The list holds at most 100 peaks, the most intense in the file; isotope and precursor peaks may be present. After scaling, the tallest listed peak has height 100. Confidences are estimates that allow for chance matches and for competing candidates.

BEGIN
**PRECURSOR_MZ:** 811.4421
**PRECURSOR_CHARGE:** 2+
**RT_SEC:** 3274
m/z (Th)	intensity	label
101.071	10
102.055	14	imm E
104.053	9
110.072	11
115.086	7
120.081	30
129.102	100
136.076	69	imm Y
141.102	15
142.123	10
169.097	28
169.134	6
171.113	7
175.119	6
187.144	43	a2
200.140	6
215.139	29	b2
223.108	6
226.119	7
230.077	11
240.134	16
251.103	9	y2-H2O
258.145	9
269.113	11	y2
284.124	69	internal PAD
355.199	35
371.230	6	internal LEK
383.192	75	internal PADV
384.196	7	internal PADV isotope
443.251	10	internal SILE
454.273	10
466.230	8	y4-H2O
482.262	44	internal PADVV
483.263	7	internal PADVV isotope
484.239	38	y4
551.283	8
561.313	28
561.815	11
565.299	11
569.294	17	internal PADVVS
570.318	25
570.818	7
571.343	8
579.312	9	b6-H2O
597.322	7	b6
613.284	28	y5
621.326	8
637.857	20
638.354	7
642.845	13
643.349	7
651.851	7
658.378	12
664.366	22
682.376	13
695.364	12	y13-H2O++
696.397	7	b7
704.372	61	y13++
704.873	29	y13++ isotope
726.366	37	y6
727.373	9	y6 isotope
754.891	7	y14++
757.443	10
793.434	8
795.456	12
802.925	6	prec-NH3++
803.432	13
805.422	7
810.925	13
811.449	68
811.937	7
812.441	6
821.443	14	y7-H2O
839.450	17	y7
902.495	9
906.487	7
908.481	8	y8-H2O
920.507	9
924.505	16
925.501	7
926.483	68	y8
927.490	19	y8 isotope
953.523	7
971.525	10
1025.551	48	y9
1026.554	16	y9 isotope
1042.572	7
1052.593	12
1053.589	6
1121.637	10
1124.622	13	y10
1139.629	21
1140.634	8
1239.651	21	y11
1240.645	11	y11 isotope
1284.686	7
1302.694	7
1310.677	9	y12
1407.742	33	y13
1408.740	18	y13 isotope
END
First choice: LTPADVVSILEKSYS (0.99)
Calculated monoisotopic mass: 1620.8611 Da; Bond coverage: 12 of 14; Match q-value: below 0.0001; Source protein: Iron-containing alcohol dehydrogenase (Amuc_1911, B2UNK9); Organism: Akkermansia muciniphila; Order not fixed by the main ion series: K12-S13, Y14-S15

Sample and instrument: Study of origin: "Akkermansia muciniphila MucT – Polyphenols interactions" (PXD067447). The sample was obtained from Akkermansia muciniphila ATCC BAA-835. Recorded for this sample: strain: MucT (ATCC BAA-835); material: cells; medium: basal medium; treatment: vehicle control; time: 21 h. The digestion used trypsin. Measured on Orbitrap Exploris 480 (HCD).